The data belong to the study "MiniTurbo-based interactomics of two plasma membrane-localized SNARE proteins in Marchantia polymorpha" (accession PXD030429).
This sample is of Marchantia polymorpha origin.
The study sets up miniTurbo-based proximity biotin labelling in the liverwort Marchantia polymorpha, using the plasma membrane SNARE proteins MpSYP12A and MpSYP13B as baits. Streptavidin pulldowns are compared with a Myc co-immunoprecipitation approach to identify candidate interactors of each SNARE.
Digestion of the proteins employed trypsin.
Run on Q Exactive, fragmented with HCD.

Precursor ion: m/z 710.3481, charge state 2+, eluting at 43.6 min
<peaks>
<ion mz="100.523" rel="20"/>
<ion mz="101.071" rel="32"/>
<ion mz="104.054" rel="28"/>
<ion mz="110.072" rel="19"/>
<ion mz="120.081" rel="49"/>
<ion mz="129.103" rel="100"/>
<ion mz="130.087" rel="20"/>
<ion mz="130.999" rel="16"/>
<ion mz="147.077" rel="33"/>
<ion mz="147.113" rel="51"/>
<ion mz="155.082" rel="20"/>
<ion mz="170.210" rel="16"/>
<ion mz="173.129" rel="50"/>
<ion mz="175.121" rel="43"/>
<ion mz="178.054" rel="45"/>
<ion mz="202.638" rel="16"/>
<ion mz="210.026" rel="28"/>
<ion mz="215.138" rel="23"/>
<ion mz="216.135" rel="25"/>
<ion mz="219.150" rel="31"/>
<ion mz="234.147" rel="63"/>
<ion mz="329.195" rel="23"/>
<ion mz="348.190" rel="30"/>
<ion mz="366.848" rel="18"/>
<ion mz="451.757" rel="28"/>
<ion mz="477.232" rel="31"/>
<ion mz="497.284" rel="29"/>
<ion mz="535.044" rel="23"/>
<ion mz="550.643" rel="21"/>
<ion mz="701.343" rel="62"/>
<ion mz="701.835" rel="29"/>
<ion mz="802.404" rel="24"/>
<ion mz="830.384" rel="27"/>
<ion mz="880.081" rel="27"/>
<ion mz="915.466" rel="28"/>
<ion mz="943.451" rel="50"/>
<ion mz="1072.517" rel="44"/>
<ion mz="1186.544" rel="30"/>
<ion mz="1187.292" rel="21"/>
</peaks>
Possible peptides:
* [+42.0106]-SAMADRGVIENSK (99%)
Modified residues: acetylation on the N-terminus
Monoisotopic mass: 1418.6824 Da
Precursor error: -0.5 ppm
Cleavages seen: 6 of 12
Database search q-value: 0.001
Measured neutral mass: 1418.682 Da
Order not shown by the fragments: S1-D5, R6-V8
Peak labels:
- imm(M), 104.054
- y1-H2O, 129.103
- y1-NH3, 130.087
- y1, 147.113
- y2-H2O, 216.135
- y2, 234.147
- y3, 348.190
- y8^2, 451.757
- y4, 477.232
- precursor-H2O^2, 701.343
- precursor-NH3^2, 701.835
- b8, 830.384
- b10, 1072.517
- b11, 1186.544